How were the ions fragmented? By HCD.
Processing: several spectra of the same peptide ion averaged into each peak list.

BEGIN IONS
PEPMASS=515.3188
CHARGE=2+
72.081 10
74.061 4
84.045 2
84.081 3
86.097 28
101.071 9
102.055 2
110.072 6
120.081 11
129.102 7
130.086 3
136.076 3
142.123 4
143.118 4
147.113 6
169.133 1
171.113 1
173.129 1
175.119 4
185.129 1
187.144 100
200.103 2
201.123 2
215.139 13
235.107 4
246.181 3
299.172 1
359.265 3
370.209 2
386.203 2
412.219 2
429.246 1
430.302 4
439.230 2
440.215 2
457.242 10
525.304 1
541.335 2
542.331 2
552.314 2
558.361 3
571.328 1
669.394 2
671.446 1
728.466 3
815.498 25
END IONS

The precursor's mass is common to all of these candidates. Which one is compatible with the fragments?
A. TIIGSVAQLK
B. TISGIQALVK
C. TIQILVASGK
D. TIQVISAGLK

Candidate B: TISGIQALVK.

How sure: very strong
Labelled peaks: 72.081 is imm V, 74.061 is a1, 84.045 is imm Q-NH3, 84.081 is imm K-NH3, 86.097 is imm L/I, 101.071 is imm Q, 129.102 is y1-H2O, 130.086 is y1-NH3, 143.118 is int GI-CO, 147.113 is y1, 171.113 is int GI, 173.129 is int IS-CO, 185.129 is int AL, 187.144 is a2, 200.103 is int QA, 201.123 is int IS, 215.139 is b2, 246.181 is y2, 299.172 is int GIQ, 359.265 is y3, 370.209 is int GIQA, 386.203 is int SGIQ, 430.302 is y4, 541.335 is y5-NH3, 558.361 is y5, 671.446 is y6, 728.466 is y7, 815.498 is y8